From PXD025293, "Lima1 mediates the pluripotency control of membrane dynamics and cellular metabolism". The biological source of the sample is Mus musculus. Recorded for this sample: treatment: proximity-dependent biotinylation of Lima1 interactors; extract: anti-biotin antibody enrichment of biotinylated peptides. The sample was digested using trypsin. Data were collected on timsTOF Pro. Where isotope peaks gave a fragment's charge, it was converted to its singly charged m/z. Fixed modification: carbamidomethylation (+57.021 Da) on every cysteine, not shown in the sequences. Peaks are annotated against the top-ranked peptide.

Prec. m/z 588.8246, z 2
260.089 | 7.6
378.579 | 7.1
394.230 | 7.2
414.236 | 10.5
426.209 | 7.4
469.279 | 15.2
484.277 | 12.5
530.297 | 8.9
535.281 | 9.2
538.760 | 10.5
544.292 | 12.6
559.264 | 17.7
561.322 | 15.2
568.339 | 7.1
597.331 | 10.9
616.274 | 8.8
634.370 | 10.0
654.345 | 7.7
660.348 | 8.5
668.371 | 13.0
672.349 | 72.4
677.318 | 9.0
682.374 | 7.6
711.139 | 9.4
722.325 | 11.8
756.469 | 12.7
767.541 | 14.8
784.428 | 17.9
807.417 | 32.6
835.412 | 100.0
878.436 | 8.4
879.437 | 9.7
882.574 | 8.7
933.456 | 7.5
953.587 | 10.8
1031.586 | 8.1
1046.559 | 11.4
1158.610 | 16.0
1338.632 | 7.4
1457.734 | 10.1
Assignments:
b4	544.29
b5	672.35
b6	835.41
b5-H2O	654.35
a6	807.42
int. PWFQ	559.26
int. PWFQY	722.33
Candidate peptides:
- IPWFQYPII, 0.40
Observed mass: 1175.635 Da